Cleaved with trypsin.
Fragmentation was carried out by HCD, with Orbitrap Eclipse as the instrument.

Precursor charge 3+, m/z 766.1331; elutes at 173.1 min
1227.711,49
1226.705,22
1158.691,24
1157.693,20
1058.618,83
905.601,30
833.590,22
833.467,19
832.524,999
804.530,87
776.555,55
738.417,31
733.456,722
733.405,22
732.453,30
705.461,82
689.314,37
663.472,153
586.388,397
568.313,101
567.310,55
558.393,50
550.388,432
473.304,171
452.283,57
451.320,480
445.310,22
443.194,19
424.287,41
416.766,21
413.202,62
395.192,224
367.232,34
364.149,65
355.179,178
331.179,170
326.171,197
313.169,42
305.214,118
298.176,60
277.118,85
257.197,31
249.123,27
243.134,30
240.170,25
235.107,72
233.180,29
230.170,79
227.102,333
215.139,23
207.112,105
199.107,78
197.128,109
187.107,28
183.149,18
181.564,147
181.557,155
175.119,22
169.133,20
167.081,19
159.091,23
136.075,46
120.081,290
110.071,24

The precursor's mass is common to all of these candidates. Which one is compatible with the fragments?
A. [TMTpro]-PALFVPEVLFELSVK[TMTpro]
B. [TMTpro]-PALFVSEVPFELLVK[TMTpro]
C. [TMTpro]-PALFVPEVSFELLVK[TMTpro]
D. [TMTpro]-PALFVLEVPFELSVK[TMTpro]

C

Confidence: 99%
Fragment matches:
| m/z | ion |
|---|---|
| 120.081 | imm. F |
| 169.133 | int VP-CO |
| 187.107 | int VS |
| 197.128 | int VP |
| 199.107 | int PE-CO |
| 207.112 | int SF-CO |
| 215.139 | int EL-CO |
| 227.102 | int PE |
| 235.107 | int SF |
| 243.134 | int EL |
| 249.123 | int FE-CO |
| 277.118 | int FE |
| 305.214 | whole tag |
| 326.171 | int VPE |
| 364.149 | int SFE |
| 413.202 | int PEVS |
| 445.310 | a2 |
| 451.320 | y1 |
| 473.304 | b2 |
| 550.388 | y2 |
| 558.393 | a3 |
| 586.388 | b3 |
| 663.472 | y3 |
| 689.314 | int PEVSFE |
| 705.461 | a4 |
| 733.456 | b4 |
| 776.555 | y4 |
| 804.530 | a5 |
| 832.524 | b5 |
| 905.601 | y5 |
| 1058.618 | b7 |
| 1157.693 | b8 |
| 1158.691 | b8 isotope |
| 1226.705 | b9-H2O |